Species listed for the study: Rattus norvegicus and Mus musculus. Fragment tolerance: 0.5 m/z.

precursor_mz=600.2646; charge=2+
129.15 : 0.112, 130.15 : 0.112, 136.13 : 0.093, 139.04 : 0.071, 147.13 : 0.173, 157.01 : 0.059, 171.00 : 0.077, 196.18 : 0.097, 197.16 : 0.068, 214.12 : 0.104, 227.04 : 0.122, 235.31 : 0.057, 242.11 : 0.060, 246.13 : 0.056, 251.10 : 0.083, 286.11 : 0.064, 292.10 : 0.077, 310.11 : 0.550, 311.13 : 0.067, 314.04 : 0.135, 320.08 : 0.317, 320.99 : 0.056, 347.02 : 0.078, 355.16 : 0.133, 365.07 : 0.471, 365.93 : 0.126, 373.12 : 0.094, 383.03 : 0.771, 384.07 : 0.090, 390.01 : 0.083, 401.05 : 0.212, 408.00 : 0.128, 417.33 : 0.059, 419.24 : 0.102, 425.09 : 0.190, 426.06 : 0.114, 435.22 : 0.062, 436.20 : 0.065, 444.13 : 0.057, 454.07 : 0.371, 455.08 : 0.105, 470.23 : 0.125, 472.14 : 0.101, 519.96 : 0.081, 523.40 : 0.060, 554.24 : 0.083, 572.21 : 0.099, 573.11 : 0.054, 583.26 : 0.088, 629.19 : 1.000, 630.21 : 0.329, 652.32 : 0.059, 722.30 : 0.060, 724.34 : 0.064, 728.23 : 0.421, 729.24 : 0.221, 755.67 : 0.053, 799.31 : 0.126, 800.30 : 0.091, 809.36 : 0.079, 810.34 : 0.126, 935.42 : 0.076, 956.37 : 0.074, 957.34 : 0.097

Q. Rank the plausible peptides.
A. (-nh3)-QDSSAVGFDYK, 99%

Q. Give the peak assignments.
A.
immonium Y: 136.13
y1: 147.13
b2: 227.04
a3: 286.11
y2-H2O: 292.10
y2: 310.11
b3: 314.04
y6++: 365.07
a4: 373.12
b4-H2O: 383.03
b4: 401.05
y3-NH3: 408.00
y3: 425.09
b5-H2O: 454.07
b5: 472.14
y4-H2O or b6-NH3: 554.24
y4: 572.21
y5: 629.19
y5 13C: 630.21
y6: 728.23
y6 13C: 729.24
y7: 799.31
y9-NH3: 956.37

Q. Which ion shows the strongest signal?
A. m/z 629.19: y5, the last 5 residues (GFDYK), charge 1+.

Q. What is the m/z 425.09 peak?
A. At m/z 425.09: y3, corresponding to the last 3 residues (DYK), charge 1+.

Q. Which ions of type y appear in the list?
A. y1, y2, y3, y4, y5, y6 and y7.